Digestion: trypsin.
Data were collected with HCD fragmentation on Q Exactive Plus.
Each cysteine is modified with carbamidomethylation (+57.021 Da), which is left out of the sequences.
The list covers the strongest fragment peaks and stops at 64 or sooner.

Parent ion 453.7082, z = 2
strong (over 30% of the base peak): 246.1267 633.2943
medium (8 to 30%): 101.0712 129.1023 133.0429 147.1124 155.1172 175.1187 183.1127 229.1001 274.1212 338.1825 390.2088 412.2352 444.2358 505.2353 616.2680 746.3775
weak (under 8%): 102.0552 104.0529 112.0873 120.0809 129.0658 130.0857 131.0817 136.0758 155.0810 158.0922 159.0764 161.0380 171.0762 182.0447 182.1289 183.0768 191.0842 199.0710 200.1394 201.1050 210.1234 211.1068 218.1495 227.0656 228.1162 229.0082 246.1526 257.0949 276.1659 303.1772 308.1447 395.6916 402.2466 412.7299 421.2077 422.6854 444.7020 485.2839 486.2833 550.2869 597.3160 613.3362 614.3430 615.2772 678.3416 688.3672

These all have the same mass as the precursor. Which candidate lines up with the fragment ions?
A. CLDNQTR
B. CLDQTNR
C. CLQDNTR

C, sequence CLQDNTR. How many b and y ions does each candidate match? 5 for A, 5 for B and 7 for C.

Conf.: 99%
Explained peaks: imm Q at 101.0712, imm R-NH3 at 112.0873, a1+ at 133.0429, y1-NH3+ at 158.0922, y1+ at 175.1187, a2+ at 246.1267, b2+ at 274.1212, y2+ at 276.1659, y5-H2O++ at 308.1447, y3+ at 390.2088, parent-H2O++ at 444.7020, y4+ at 505.2353, y5-H2O+ at 615.2772, y5-NH3+ at 616.2680, y5+ at 633.2943, y6+ at 746.3775